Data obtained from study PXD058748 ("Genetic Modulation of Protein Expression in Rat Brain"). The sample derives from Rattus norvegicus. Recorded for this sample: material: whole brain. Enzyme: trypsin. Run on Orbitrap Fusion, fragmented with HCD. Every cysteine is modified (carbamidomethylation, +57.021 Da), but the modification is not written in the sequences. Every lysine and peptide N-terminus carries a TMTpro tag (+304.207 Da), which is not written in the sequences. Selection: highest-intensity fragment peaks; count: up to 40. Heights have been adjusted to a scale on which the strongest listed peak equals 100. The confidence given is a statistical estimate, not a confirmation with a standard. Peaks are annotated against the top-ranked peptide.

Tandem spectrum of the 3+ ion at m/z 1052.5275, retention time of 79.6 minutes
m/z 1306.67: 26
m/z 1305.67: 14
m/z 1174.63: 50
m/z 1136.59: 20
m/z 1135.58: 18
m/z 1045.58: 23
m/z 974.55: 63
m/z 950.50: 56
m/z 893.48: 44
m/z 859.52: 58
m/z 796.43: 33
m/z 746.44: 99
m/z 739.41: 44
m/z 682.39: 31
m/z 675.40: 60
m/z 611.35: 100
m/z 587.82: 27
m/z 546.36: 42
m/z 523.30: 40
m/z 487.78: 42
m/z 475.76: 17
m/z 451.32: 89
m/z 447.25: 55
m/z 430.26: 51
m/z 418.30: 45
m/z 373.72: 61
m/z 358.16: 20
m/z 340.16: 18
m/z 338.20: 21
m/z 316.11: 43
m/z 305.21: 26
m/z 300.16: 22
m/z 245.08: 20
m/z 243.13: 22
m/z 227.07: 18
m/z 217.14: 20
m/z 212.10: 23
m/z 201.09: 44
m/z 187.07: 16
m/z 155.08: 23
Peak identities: nothing assigned
Candidate: unidentified
Precursor neutral mass: 3154.561 Da